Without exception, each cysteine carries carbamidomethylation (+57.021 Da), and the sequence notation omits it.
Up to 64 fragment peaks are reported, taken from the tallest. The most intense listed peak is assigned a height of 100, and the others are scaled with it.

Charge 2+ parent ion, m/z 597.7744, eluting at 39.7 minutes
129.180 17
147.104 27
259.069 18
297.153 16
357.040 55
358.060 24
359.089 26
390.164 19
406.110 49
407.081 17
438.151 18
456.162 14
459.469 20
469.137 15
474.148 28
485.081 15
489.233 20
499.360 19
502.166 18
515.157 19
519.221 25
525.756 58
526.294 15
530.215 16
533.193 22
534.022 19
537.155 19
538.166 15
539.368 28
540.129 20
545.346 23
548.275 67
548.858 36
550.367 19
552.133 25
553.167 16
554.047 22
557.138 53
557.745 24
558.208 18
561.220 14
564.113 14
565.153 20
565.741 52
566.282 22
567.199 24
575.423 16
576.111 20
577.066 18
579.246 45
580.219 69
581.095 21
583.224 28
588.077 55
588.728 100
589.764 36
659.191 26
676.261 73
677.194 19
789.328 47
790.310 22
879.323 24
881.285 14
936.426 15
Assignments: {"y5": 548.275, "y8 +M[+15.9949]IQ": 936.426, "y9++ +N": 525.756, "b5": 519.221}
Peptide: SGNM[+15.9949]IQSANEK (probable, 90%)
Mods: oxidation on M4
Molecular formula: C46H79N15O20S
Monoisotopic mass: 1193.5347 Da
Bonds covered: 4 of 10
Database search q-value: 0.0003
From protein: CLIP-associating protein 1 (Clasp1, Q80TV8)
Protein positions: 229-239

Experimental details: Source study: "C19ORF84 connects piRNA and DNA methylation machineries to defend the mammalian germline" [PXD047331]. The sample derives from Mus musculus. Proteins were subjected to digestion with trypsin. Mass spectrometer Orbitrap Fusion Lumos, fragmentation HCD.